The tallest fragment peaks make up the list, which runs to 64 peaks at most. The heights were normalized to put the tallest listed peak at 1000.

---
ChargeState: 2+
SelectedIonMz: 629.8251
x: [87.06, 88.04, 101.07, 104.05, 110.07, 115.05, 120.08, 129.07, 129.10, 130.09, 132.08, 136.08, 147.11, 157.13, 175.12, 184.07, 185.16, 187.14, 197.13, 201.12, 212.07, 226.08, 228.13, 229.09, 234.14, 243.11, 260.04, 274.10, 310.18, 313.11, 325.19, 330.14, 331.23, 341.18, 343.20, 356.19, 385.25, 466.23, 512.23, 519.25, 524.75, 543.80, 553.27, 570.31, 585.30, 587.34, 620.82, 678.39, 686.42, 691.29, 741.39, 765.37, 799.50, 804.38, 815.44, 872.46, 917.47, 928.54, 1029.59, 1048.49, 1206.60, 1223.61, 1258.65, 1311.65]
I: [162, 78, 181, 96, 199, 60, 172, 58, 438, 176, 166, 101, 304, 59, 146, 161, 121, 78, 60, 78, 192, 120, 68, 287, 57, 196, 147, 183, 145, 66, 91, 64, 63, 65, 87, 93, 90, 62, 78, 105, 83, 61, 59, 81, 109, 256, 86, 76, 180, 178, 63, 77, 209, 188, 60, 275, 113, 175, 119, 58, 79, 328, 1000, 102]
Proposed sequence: GDTIGHIVSTMK
Certainty: 0.99
Precursor error: -2.4 ppm | Bonds covered: 7 of 11 | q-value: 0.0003 | Species: Nematostella vectensis | Observed mass: 1257.636 Da | Order not fixed by the main ion series: G1-D2, I7-V8, S9-M11
Labelled peaks: 147.11 [y1], 466.23 [y4], 678.39 [y6], 815.44 [y7], 872.46 [y8], 543.80 [y10^2], 274.10 [b3], 129.10 [y1-H2O], 130.09 [y1-NH3], 620.82 [precursor-H2O^2], 1258.65 [precursor], 88.04 [D immonium], 104.05 [M immonium], 110.07 [H immonium]

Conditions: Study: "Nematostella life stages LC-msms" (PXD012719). Organism: Nematostella vectensis. The digesting enzyme was trypsin. The instrument in this experiment was Q Exactive. Peaks come from MaxQuant's processed lists, in which most multiply charged fragments are given as 1+.